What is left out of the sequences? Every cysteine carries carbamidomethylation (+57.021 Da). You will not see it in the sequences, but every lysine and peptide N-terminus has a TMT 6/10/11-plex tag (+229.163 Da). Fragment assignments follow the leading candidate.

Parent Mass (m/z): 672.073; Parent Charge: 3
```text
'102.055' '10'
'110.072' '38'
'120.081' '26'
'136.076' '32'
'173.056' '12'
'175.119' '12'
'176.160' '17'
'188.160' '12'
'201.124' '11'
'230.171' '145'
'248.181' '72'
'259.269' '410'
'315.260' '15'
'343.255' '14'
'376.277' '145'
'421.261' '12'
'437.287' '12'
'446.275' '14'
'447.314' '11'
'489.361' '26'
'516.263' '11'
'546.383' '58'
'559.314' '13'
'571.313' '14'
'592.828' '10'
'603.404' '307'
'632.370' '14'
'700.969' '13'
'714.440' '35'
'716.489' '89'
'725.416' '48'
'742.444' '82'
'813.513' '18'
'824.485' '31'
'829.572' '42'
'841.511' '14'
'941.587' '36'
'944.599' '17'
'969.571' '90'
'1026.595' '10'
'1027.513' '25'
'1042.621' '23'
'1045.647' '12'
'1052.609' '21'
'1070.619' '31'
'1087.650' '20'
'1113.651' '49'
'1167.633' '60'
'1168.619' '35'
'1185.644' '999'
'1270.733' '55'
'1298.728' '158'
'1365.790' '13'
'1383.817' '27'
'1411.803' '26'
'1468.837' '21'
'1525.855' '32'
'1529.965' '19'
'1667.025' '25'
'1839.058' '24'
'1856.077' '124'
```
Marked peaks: 376.277 is y1 +K, 489.361 is y2 +I, 546.383 is y3 +G, 603.404 is y4 +G, 716.489 is y5 +I, 829.572 is y6 +L, 944.599 is y7 +D, 1045.647 is y8 +T, 343.255 is b1 +I, 742.444 is b4 +RNE, 841.511 is b5 +V, 421.261 is b5²⁺, 969.571 is b6 +Q, 1070.619 is b7 +T, 1185.644 is b8 +D, 1298.728 is b9 +L, 1411.803 is b10 +I, 1468.837 is b11 +G, 1525.855 is b12 +G, 1383.817 is y11-H2O, 725.416 is b4-NH3, 824.485 is b5-NH3, 1052.609 is b7-H2O, 1167.633 is b8-H2O, 1168.619 is b8-NH3, 315.260 is a1, 813.513 is a5, 1042.621 is a7, 1270.733 is a9, 102.055 is Imm-E, 230.171 is intact tag
ID: IRNEVQTDLIGGIK - 99%
Formula: C83[13C]8H158N22[15N]2O26
Calculated monoisotopic mass: 2013.1988 Da
Bond coverage: 11 of 13
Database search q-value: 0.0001
From protein: ATP synthase subunit delta (atpH, P37811)
Residues: 140-153
Taxon: Bacillus subtilis
Measured neutral mass: 2013.197 Da
Order not fixed by the main ion series: R2-E4

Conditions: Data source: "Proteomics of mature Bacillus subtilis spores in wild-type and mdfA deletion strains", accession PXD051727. The biological material was derived from Bacillus subtilis PY79. The proteins were cleaved with trypsin. Instrument of acquisition: Orbitrap Fusion.